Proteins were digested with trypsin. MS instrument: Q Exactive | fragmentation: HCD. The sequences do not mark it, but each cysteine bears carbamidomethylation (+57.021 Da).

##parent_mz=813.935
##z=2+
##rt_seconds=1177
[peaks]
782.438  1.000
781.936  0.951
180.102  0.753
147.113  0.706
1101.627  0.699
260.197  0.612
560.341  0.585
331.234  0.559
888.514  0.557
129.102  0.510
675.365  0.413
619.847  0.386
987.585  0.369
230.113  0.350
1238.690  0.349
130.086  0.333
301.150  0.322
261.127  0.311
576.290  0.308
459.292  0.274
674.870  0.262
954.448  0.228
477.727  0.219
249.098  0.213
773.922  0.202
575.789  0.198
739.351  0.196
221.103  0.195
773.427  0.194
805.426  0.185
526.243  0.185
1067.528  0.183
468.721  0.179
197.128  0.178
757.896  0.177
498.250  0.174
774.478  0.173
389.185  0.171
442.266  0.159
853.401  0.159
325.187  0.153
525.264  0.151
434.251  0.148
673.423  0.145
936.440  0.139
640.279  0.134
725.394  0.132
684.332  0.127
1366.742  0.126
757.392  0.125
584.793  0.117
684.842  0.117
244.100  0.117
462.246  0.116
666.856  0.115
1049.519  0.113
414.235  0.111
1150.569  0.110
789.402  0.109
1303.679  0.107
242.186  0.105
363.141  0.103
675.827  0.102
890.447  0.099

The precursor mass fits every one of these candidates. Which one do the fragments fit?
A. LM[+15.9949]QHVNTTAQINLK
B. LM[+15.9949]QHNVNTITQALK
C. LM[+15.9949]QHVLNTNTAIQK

B; LM[+15.9949]QHNVNTITQALK.

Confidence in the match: very high
Peak identities:
* 147.11 = y1
* 260.20 = y2
* 331.23 = y3
* 459.29 = y4
* 560.34 = y5
* 673.42 = y6
* 774.48 = y7
* 888.51 = y8
* 987.59 = y9
* 1101.63 = y10
* 1238.69 = y11
* 619.85 = y11^2
* 1366.74 = y12
* 757.39 = y13^2
* 261.13 = b2
* 389.19 = b3
* 526.24 = b4
* 739.35 = b6
* 853.40 = b7
* 954.45 = b8
* 477.73 = b8^2
* 1067.53 = b9
* 584.79 = b10^2
* 129.10 = y1-H2O
* 130.09 = y1-NH3
* 242.19 = y2-H2O
* 442.27 = y4-NH3
* 674.87 = y12-H2O^2
* 675.37 = y12-NH3^2
* 725.39 = y13-CH4SO^2
* 197.13 = b2-CH4SO
* 325.19 = b3-CH4SO
* 462.25 = b4-CH4SO
* 576.29 = b5-CH4SO
* 789.40 = b7-CH4SO
* 890.45 = b8-CH4SO
* 936.44 = b8-H2O
* 468.72 = b8-H2O^2
* 1049.52 = b9-H2O
* 525.26 = b9-H2O^2
* 1150.57 = b10-H2O
* 575.79 = b10-H2O^2
* 1303.68 = b12-CH4SO
* 675.83 = b12-NH3^2
* 498.25 = a4
* 781.94 = parent-CH4SO^2
* 805.43 = parent-NH3^2
* 230.11 = int. TQ
* 301.15 = int. TQA
* 414.24 = int. ITQA
* 757.90 = y13^2 isotope
* 782.44 = parent-CH4SO^2 isotope